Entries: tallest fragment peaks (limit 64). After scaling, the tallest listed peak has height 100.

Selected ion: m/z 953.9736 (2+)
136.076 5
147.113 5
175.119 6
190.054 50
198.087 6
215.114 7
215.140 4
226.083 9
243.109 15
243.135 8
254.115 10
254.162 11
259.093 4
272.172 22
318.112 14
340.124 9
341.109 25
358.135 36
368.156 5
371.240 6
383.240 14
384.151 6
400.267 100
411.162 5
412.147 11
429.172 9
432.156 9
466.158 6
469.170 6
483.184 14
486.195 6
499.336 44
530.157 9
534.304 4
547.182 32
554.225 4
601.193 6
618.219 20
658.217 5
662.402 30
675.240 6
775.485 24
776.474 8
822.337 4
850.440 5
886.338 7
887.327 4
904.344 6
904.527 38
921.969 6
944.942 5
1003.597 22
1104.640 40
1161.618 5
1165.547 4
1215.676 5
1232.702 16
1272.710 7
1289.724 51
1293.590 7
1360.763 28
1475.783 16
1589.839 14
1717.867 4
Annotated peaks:
136.076,imm. Y
147.113,y1
190.054,b1
215.114,internal-QN-28
215.140,internal-EL-28
243.109,internal-QN
243.135,internal-EL
254.115,b2-64
254.162,internal-PR
318.112,b2
358.135,internal-QND
368.156,b3-64
383.240,y3-17
400.267,y3
429.172,internal-QNDA
432.156,b3
483.184,b4-64
499.336,y4
530.157,b4-17
547.182,b4
554.225,b5-64
601.193,b5-17
618.219,b5
658.217,b6-17
662.402,y5
675.240,b6
775.485,y6
850.440,y15-18^2+
886.338,b8-18
887.327,b8-17
904.344,b8
904.527,y7
921.969,p-64^2+
1003.597,y8
1104.640,y9
1215.676,y10-17
1232.702,y10
1272.710,y11-17
1289.724,y11
1360.763,y12
1475.783,y13
1589.839,y14
Leading candidate: [Acetyl]-M[Oxidation]QNDAGQTVELYVPRK (0.99)
Error: +3.8 ppm
Share of listed intensity explained: 82%
Cleavages seen: 14 of 15
From protein: Small ribosomal subunit protein eS21 (rps-21, P49197)
Residues: 1-16
Taxon: Caenorhabditis elegans
Observed mass: 1905.933 Da

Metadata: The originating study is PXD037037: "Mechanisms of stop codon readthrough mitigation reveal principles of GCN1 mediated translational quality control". Species listed for the study: Caenorhabditis elegans and Homo sapiens. For digestion, trypsin was used. Acquisition details: instrument Q Exactive HF, fragmentation HCD.